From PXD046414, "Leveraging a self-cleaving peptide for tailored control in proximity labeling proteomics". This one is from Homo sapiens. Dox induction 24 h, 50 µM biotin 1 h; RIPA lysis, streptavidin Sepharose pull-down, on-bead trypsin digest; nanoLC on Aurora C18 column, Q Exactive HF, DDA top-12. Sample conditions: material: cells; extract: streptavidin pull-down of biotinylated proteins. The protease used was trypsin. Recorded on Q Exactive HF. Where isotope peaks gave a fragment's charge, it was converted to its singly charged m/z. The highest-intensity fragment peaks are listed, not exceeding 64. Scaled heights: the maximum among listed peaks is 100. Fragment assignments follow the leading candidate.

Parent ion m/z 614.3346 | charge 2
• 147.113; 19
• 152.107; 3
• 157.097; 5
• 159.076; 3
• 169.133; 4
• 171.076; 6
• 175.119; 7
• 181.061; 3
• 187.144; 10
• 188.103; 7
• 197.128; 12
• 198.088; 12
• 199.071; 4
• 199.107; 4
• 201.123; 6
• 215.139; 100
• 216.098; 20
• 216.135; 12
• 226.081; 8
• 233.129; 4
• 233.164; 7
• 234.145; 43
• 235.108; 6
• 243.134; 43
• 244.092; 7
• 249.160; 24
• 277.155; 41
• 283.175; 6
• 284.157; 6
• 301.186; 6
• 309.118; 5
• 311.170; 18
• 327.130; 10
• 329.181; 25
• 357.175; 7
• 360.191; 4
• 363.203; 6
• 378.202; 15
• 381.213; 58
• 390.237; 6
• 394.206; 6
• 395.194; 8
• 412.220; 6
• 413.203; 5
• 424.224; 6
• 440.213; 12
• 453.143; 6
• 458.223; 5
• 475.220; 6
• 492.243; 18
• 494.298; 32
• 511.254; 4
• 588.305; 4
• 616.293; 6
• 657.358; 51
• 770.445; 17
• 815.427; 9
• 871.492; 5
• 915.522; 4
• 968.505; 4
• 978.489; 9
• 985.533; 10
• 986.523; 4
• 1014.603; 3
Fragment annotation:
215.139 a2
381.213 y3
657.358 y5
234.145 y2
243.134 b2
277.155 IY internal
494.298 y4
329.181 y5^2+
249.160 IY-CO internal
216.098 NT internal
147.113 y1
492.243 NTIY internal
770.445 y6
378.202 TIY internal
440.213 b4-H2O
216.135 y2-H2O
198.088 NT-H2O internal
985.533 y8
226.081 EN-H2O internal
244.092 EN internal
357.175 b3
188.103 NT-CO internal
390.237 IYL internal
424.224 YLF internal
235.108 FS internal
363.203 y3-H2O
458.223 b4
871.492 y7
360.191 TIY-H2O internal
511.254 YLFS internal
968.505 y8-NH3
Suggested sequence: LENTIYLFSK
Confidence: near certain, 99%
Mods: none; Calculated mass: 1226.6547 Da; Explained intensity: 75%; Cleavages seen: 8 of 9; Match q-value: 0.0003; Protein match: Methylcrotonoyl-CoA carboxylase subunit alpha, mitochondrial (MCCC1, Q96RQ3); Protein's organism: Homo sapiens; Neutral mass: 1226.655 Da; Order not fixed by the main ion series: L1-E2